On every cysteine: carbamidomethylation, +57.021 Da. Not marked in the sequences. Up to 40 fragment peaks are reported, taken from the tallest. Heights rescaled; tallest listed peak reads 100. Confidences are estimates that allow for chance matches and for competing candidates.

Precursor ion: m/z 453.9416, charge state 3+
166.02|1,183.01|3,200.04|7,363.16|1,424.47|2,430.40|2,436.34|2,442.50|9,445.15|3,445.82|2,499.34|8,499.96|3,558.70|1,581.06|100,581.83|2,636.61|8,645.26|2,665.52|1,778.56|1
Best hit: AQYGINIIAIKR
P(correct): 0.90
PTMs: none
Elemental formula: C62H106N18O16
Precursor error: -0.3 ppm
Share of listed intensity explained: 76%
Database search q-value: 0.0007
From protein: Uncharacterized protein (NWMN_0954, A0A0H3K7D4)
Protein positions: 170-181
Taxon: Staphylococcus aureus
Precursor neutral mass: 1358.803 Da
Order not shown by the fragments: G4-R12
Interpreted peaks: b2-NH3 = 183.01, b2 = 200.04, b3 = 363.16, y11^3+ = 430.40, y9^2+ = 499.34, y10^2+ = 581.06

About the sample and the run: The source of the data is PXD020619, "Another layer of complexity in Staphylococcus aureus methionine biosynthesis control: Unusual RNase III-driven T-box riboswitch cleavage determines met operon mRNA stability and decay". This sample is of Staphylococcus aureus subsp. aureus str. Newman origin. Sample conditions: strain: Newman; material: cells; medium: chemically defined medium without methionine; treatment: methionine addition after methionine deprivation; dose: 10 mM methionine. Enzymatic digestion was performed using trypsin. Fragment m/z values are accurate only to about 0.5.